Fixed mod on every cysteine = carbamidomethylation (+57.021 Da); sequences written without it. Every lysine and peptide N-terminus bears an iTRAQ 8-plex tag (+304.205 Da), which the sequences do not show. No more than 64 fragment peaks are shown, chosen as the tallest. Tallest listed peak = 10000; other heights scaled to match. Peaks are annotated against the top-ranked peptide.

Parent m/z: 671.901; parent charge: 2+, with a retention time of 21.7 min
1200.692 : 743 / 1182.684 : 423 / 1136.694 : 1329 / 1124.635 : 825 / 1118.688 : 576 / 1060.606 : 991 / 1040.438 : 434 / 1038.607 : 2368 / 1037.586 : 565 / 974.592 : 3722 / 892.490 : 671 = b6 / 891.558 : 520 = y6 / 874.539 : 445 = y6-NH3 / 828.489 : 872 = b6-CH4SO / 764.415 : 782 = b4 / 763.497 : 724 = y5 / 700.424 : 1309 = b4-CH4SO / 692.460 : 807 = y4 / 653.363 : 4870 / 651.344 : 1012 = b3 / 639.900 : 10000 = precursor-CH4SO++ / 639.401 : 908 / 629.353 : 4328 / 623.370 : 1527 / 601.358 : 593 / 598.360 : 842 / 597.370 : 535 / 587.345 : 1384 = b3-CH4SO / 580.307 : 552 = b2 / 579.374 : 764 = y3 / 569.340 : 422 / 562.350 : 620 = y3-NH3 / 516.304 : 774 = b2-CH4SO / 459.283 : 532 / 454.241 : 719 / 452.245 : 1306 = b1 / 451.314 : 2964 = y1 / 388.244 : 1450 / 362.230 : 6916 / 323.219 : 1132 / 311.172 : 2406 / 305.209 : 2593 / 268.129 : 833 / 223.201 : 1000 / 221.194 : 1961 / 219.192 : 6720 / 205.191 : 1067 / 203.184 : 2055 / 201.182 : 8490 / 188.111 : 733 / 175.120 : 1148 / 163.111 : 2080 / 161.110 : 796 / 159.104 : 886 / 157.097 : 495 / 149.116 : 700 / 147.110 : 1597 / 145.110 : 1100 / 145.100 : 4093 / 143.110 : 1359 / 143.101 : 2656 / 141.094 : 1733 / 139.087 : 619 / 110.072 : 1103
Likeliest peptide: M(+15.99)QAIGAK (confidence 65%); anything else (confidence 35%)
Measured neutral mass: 1341.787 Da

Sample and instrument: The analysed material came from Penaeus vannamei. The peptides result from digestion with trypsin. Acquisition instrument: Q Exactive HF.